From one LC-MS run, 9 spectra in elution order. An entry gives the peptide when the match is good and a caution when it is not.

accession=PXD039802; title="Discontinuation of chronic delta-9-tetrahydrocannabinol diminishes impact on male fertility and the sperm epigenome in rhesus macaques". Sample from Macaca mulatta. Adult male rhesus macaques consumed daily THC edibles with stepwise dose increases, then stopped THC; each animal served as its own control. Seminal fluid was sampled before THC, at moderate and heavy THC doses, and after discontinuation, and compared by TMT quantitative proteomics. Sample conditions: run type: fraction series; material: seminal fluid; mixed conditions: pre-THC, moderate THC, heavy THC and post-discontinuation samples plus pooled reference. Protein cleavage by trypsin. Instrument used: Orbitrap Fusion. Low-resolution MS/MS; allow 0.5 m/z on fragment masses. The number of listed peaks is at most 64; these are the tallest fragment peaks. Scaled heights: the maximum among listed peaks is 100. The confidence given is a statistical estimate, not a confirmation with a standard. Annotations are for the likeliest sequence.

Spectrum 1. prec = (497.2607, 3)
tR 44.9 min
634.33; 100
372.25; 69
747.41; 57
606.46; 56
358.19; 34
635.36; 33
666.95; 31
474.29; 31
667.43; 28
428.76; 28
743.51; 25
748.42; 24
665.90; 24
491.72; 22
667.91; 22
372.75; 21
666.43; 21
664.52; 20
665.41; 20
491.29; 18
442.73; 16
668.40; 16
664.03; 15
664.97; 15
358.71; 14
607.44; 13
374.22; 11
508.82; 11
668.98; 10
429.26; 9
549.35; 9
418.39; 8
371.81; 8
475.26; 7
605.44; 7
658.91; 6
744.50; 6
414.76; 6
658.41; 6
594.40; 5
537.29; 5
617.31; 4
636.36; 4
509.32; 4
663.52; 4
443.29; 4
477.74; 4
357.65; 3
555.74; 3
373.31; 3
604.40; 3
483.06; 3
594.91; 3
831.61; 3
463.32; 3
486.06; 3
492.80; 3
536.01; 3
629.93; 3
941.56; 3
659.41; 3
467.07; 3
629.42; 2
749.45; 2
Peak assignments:
| m/z | ion |
|---|---|
| 358.19 | y(9)+++ |
| 372.25 | b(4)++ |
| 374.22 | y(6)++ |
| 418.39 | b(1) |
| 428.76 | b(5)++ |
| 442.73 | y(7)++ |
| 474.29 | y(4) |
| 475.26 | y(4) M+1 |
| 491.29 | parent-H2O+++ |
| 508.82 | b(6)++ |
| 549.35 | b(2) |
| 594.40 | b(8)++ |
| 606.46 | b(3) |
| 607.44 | b(3) M+1 |
| 617.31 | y(5)-NH3 |
| 634.33 | y(5) |
| 635.36 | y(5) M+1 |
| 658.41 | b(9)++ |
| 743.51 | b(4) |
| 744.50 | b(4) M+1 |
| 747.41 | y(6) |
| 748.42 | y(6) M+1 |
| 941.56 | y(8) |
Potential peptides:
1) (tmtpro)-LMGHLC(cam)GNQR	confident

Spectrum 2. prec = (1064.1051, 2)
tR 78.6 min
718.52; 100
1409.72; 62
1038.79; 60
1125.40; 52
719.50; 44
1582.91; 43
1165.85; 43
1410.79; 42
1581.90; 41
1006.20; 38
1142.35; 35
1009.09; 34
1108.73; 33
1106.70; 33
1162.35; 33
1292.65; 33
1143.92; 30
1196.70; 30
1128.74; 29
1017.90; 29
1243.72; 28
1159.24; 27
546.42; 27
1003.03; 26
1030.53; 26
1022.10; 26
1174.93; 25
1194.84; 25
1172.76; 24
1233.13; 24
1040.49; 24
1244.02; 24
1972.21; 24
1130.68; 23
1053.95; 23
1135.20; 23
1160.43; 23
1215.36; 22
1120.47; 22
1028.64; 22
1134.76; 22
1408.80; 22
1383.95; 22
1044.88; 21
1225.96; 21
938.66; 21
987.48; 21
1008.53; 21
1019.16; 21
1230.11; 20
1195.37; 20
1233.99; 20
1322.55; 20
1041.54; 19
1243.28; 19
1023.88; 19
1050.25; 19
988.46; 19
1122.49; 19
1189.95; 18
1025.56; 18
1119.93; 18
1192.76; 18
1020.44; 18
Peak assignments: no ion series assigned
Potential peptides: none found

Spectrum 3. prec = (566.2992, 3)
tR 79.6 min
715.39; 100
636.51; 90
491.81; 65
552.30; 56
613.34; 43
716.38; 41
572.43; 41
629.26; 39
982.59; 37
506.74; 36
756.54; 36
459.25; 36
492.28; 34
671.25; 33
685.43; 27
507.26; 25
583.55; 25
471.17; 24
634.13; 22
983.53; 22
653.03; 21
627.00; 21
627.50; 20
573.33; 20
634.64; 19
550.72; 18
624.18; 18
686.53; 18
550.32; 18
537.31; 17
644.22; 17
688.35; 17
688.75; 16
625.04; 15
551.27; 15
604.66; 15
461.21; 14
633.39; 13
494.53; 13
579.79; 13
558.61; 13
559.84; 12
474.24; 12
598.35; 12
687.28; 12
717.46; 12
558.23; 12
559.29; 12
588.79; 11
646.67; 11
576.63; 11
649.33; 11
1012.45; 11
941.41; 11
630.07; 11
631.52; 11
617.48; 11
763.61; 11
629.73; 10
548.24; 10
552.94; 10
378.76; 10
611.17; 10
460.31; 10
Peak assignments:
| m/z | ion |
|---|---|
| 378.76 | y(6)++ |
| 459.25 | y(3) |
| 460.31 | y(3) M+1 |
| 471.17 | b(5)++ |
| 491.81 | y(8)++ |
| 506.74 | b(6)++ |
| 552.30 | b(2) |
| 572.43 | y(4) |
| 685.43 | y(5) |
| 688.35 | b(9)++ |
| 715.39 | b(3) |
| 716.38 | b(3) M+1 |
| 756.54 | y(6) |
| 941.41 | b(5) |
| 982.59 | y(8) |
| 983.53 | y(8) M+1 |
| 1012.45 | b(6) |
Potential peptides:
1) (tmtpro)-SC(cam)YPEALLHFR	confident

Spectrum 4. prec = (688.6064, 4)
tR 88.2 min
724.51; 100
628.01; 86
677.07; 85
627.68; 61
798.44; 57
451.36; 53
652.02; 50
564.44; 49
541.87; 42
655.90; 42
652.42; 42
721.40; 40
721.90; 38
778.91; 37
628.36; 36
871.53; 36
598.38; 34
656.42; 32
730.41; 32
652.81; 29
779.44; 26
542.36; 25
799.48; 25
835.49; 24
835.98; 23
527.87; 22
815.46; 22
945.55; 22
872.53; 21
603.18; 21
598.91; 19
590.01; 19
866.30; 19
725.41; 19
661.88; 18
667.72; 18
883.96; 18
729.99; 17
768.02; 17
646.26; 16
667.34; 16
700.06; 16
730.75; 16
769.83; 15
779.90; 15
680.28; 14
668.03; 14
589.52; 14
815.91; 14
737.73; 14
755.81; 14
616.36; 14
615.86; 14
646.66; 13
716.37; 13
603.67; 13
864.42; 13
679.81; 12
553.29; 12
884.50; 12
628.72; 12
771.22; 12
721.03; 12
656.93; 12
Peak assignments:
| m/z | ion |
|---|---|
| 451.36 | y(1) |
| 541.87 | b(6)++ |
| 564.44 | y(2) |
| 598.38 | b(7)++ |
| 628.01 | b(13)+++ |
| 652.02 | y(13)+++ |
| 655.90 | b(8)++ |
| 721.40 | y(9)++ |
| 724.51 | y(3) |
| 725.41 | y(3) M+1 |
| 778.91 | y(10)++ |
| 798.44 | b(4) |
| 799.48 | b(4) M+1 |
| 815.46 | b(11)++ |
| 835.49 | y(11)++ |
| 871.53 | y(4) |
| 872.53 | y(4) M+1 |
| 883.96 | b(12)++ |
| 945.55 | b(5) |
Potential peptides:
1) (tmtpro)-HLQDFHLN(deam)GFDHNFC(cam)LK(tmtpro)	confident

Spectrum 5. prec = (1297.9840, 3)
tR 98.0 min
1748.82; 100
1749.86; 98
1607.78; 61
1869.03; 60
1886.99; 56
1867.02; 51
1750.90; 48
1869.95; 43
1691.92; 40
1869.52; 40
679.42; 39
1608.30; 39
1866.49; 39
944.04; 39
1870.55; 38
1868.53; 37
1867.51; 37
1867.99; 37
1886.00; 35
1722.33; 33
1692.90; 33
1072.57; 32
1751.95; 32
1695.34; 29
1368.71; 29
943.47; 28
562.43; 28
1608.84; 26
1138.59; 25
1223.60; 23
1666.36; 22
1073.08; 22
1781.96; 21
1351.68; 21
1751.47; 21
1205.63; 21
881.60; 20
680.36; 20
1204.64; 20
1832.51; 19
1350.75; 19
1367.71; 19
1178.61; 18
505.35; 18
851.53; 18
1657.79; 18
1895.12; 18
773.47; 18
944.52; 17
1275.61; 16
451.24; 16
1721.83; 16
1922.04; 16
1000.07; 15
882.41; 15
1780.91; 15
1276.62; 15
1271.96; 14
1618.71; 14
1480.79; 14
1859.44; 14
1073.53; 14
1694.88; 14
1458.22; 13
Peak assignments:
| m/z | ion |
|---|---|
| 451.24 | y(1) |
| 505.35 | b(2) |
| 562.43 | b(3) |
| 679.42 | y(3) |
| 680.36 | y(3) M+1 |
| 773.47 | b(5) |
| 881.60 | y(5) |
| 943.47 | y(13)++ |
| 1000.07 | y(14)++ |
| 1072.57 | b(18)++ |
| 1178.61 | b(9) |
| 1204.64 | y(7) |
| 1223.60 | y(18)++ |
| 1271.96 | y(19)++ |
| 1275.61 | b(10)-H2O |
| 1350.75 | b(11) |
| 1367.71 | y(8) |
| 1480.79 | y(9) |
| 1691.92 | y(11) |
| 1692.90 | y(11) M+1 |
| 1748.82 | y(12) |
| 1749.86 | y(12) M+1 |
| 1780.91 | b(15) |
| 1886.00 | y(13) |
Potential peptides:
1) (tmtpro)-SLGPNSC(cam)SAN(deam)GPGLYLIHGPNLYC(cam)YSDVEK(tmtpro)	doubtful
2) (tmtpro)-SLGPNSC(cam)SANGPGLYLIHGPN(deam)LYC(cam)YSDVEK(tmtpro)	doubtful

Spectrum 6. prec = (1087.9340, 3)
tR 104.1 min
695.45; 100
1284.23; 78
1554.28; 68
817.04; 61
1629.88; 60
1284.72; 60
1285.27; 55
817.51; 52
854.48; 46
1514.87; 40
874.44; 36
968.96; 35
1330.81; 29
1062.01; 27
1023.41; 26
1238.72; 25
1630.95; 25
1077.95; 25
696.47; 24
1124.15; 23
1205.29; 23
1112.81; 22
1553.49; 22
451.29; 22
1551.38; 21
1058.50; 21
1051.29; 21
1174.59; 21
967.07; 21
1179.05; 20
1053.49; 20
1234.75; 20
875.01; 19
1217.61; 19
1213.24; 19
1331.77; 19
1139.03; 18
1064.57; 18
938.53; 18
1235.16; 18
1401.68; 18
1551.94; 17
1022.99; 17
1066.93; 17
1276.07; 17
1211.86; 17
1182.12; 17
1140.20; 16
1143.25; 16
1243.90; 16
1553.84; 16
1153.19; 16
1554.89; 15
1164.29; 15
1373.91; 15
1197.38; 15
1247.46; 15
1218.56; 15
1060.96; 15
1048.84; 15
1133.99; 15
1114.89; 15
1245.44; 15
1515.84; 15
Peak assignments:
| m/z | ion |
|---|---|
| 451.29 | y(1) |
| 695.45 | y(3) |
| 696.47 | y(3) M+1 |
| 817.04 | y(8)++ |
| 854.48 | b(5) |
| 874.44 | y(9)++ |
| 1023.41 | y(12)++ |
| 1153.19 | b(15)++ |
| 1217.61 | b(8) |
| 1218.56 | b(8) M+1 |
| 1234.75 | b(16)++ |
| 1284.23 | b(17)++ |
| 1330.81 | b(9) |
| 1331.77 | b(9) M+1 |
| 1401.68 | b(10) |
| 1514.87 | b(11) |
| 1515.84 | b(11) M+1 |
| 1629.88 | b(12) |
| 1630.95 | b(12) M+1 |
Potential peptides:
1) (tmtpro)-GTIYDYEAIALN(deam)K(tmtpro)NEYVPFK(tmtpro)	fairly confident

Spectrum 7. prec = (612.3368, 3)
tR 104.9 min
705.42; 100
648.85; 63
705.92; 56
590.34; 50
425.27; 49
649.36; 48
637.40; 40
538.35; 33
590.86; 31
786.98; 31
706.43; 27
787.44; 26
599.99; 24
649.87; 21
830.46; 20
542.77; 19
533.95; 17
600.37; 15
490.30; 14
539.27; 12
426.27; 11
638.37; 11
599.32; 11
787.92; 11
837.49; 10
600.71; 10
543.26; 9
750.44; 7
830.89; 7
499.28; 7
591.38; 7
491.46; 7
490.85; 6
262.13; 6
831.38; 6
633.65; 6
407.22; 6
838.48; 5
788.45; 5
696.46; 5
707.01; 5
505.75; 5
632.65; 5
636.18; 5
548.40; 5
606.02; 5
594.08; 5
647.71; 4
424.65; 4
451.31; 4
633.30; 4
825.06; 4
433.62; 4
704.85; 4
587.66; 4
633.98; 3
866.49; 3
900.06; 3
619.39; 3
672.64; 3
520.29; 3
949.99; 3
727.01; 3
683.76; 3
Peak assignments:
| m/z | ion |
|---|---|
| 262.13 | y(2) |
| 407.22 | y(3)-H2O |
| 425.27 | y(3) |
| 426.27 | y(3) M+1 |
| 490.30 | b(6)-H2O++ |
| 520.29 | y(4)-H2O |
| 533.95 | b(7)-H2O++ |
| 538.35 | y(4) |
| 539.27 | y(4) M+1 |
| 542.77 | b(7)++ |
| 590.34 | b(8)-H2O++ |
| 599.32 | b(8)++ |
| 619.39 | y(5)-H2O |
| 637.40 | y(5) |
| 638.37 | y(5) M+1 |
| 648.85 | b(9)++ |
| 705.42 | b(10)++ |
| 750.44 | y(6) |
| 786.98 | b(11)++ |
| 830.46 | b(12)++ |
| 837.49 | y(7) |
| 838.48 | y(7) M+1 |
| 866.49 | b(5)-H2O |
Potential peptides:
1) (tmtpro)-EDFTSLSLVLYSR via the M+1 peak	fairly confident

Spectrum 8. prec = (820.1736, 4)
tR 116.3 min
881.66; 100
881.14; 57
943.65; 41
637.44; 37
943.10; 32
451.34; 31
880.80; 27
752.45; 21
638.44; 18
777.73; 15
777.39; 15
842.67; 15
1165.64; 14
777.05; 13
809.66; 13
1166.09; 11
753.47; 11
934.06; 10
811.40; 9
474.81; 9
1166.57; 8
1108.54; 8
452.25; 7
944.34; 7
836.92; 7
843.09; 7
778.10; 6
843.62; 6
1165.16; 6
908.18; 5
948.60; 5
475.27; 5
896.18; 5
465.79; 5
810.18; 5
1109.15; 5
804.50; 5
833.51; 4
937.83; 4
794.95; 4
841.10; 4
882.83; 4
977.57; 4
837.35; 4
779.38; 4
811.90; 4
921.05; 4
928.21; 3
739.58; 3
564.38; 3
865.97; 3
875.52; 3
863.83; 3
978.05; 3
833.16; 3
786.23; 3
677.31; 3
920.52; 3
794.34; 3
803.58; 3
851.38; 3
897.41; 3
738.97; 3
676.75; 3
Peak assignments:
| m/z | ion |
|---|---|
| 451.34 | y(1) |
| 452.25 | y(1) M+1 |
| 474.81 | y(5)++ |
| 637.44 | y(2) |
| 638.44 | y(2) M+1 |
| 752.45 | y(3) |
| 753.47 | y(3) M+1 |
| 777.39 | b(16)+++ |
| 809.66 | b(17)+++ |
| 833.51 | y(4)-H2O |
| 842.67 | b(18)+++ |
| 851.38 | y(4) |
| 881.14 | b(19)+++ |
| 920.52 | b(12)++ |
| 943.10 | b(20)+++ |
| 948.60 | y(5) |
| 1165.16 | b(16)++ |
Potential peptides:
1) (tmtpro)-YDTEHLHPDLWQIFDNPVDWK(tmtpro) via the M+1 peak	leaning
2) (tmtpro)-YDTEHLHPDLWQIFDN(deam)PVDWK(tmtpro)	doubtful

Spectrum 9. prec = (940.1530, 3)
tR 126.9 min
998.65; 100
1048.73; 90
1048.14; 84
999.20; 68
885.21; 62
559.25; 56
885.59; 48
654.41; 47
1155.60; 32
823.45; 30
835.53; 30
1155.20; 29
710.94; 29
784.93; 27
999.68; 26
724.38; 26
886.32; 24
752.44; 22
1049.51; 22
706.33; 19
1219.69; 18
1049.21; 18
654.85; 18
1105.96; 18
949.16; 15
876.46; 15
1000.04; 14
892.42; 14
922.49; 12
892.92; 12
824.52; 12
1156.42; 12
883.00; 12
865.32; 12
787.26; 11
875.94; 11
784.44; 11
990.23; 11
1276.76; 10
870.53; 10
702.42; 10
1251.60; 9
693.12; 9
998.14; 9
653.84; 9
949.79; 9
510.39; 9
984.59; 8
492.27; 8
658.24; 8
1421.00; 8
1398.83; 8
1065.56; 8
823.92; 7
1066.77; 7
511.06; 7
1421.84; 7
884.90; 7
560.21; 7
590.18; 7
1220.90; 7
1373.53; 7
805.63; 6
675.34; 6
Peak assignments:
| m/z | ion |
|---|---|
| 492.27 | y(4)-H2O |
| 510.39 | y(4) |
| 654.41 | b(10)++ |
| 706.33 | y(6)-H2O |
| 710.94 | b(11)++ |
| 724.38 | y(6) |
| 752.44 | b(4) |
| 784.44 | b(12)++ |
| 823.45 | y(7) |
| 865.32 | b(5) |
| 892.42 | b(14)++ |
| 922.49 | y(8) |
| 949.16 | b(15)++ |
| 998.65 | b(16)++ |
| 1048.14 | b(17)++ |
| 1065.56 | b(7) |
| 1105.96 | b(18)++ |
| 1155.60 | b(19)++ |
| 1251.60 | y(11) |
| 1276.76 | b(21)++ |
| 1398.83 | y(12) |
| 1421.00 | b(11) |
| 1421.84 | b(11) M+1 |
Potential peptides:
1) (tmtpro)-DGFQLSLGNALFTDLVVDVQDTF	fairly confident